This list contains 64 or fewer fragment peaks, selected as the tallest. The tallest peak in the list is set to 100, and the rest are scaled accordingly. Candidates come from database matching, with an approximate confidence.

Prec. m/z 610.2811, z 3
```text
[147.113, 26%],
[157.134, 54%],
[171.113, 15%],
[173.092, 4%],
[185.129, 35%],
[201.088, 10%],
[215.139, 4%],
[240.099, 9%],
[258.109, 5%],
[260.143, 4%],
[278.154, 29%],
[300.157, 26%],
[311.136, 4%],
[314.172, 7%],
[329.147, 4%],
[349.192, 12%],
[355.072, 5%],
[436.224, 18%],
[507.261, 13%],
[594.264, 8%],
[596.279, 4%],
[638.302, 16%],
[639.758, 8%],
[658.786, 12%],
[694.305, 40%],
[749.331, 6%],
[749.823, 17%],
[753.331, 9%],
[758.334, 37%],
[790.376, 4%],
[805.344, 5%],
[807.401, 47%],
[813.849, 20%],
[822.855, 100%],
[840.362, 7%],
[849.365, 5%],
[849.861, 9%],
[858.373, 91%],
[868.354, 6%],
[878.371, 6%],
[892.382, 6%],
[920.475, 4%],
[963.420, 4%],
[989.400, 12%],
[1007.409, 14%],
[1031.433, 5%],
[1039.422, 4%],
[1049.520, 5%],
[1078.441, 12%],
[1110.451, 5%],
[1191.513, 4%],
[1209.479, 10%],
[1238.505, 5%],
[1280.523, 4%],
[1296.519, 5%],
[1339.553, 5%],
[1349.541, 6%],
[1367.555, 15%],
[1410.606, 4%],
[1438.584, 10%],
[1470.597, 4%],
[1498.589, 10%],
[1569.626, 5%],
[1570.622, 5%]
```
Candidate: LAEQAERYDDMASAMK (firm)
Calculated mass: 1827.8131 Da | Mass error: +4.6 ppm | Matched intensity: 67% | Bond coverage: 14 of 15 | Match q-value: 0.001 | Protein: 14-3-3 protein eta (Ywhah, P68510) | Protein positions: 13-28 | Measured neutral mass: 1827.821 Da
Ions assigned: 822.855 is y14^2 | 858.373 is y15^2 | 157.134 is a2 | 694.305 is y12^2 | 758.334 is y13^2 | 185.129 is b2 | 278.154 is y2 | 147.113 is y1 | 813.849 is y14-H2O^2 | 436.224 is y4 | 749.823 is y13-NH3^2 | 638.302 is y6 | 507.261 is y5 | 658.786 is y11^2 | 349.192 is y3 | 201.088 is AE internal | 240.099 is EQ-H2O internal | 849.861 is y15-NH3^2 | 753.331 is y7 | 594.264 is y10^2 | 314.172 is b3 | 749.331 is y13-H2O^2 | 868.354 is y8 | 258.109 is EQ internal | 849.365 is y15-H2O^2 | 329.147 is AEQ internal | 173.092 is AE-CO internal | 260.143 is y2-H2O | 311.136 is AEQ-H2O internal

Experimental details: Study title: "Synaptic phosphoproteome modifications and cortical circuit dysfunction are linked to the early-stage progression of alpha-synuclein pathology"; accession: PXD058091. Species of origin: Mus musculus. Recorded for this sample: strain: C57; material: sensorimotor cortex homogenate; treatment: monomeric alpha-synuclein (control); time: 3 months post-injection; extract: phosphopeptide enrichment (PolyMAC). Peptides were generated by digestion with trypsin. Fragmentation: HCD; instrument: Orbitrap Fusion Lumos.